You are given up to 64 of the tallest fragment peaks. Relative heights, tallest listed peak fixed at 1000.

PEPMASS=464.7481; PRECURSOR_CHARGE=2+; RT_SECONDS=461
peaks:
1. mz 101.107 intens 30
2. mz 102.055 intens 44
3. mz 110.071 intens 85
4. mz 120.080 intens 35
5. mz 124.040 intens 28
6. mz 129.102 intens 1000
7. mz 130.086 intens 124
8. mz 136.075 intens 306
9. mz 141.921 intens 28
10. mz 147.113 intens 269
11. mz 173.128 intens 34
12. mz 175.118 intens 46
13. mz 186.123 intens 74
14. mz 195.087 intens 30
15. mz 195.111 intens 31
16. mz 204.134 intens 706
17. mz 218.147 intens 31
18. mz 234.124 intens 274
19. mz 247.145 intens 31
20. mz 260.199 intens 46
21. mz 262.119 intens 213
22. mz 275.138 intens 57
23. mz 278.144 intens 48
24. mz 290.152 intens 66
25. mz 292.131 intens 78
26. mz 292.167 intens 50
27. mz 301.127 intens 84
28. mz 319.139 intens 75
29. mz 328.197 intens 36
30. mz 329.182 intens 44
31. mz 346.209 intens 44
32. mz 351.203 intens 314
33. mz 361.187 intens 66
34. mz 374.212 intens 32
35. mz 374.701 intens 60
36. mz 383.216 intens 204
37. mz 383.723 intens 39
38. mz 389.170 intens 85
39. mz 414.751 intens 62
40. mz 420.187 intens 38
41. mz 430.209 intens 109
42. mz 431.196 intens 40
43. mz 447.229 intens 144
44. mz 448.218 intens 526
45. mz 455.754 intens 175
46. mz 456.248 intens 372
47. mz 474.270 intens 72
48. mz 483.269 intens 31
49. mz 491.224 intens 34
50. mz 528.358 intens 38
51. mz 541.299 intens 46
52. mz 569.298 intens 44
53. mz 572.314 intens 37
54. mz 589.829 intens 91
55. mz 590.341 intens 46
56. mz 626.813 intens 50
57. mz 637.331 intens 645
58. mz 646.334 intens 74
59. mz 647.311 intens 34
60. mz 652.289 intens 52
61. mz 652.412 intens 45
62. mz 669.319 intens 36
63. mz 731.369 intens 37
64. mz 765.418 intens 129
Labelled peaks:
| m/z | ion |
|---|---|
| 147.113 | y1 |
| 218.147 | y2 |
| 346.209 | y3 |
| 474.270 | y4 |
| 637.331 | y5 |
| 765.418 | y6 |
| 383.216 | y6^2+ |
| 292.167 | b2 |
| 129.102 | y1-H2O |
| 130.086 | y1-NH3 |
| 328.197 | y3-H2O |
| 329.182 | y3-NH3 |
| 374.701 | y6-NH3^2+ |
| 275.138 | b2-NH3 |
| 420.187 | int YQQ |
| 491.224 | int YQQA |
| 101.107 | imm. K |
| 136.075 | imm. Y |
Peptide matches:
1. YKYQQAK, 0.99
Mods: none
Matched intensity: 40%
Bond coverage: 6 of 6
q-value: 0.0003
Organism: Akkermansia muciniphila
Neutral mass: 927.482 Da
Order taken from the database: none

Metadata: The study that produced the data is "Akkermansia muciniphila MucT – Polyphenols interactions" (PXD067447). Sample from Akkermansia muciniphila ATCC BAA-835. The sample: strain: MucT (ATCC BAA-835); material: cells; medium: basal medium; treatment: vehicle control; time: 21 h. The enzyme used for digestion was trypsin. Mass spectrometer: Orbitrap Exploris 480. Fragmentation method: HCD.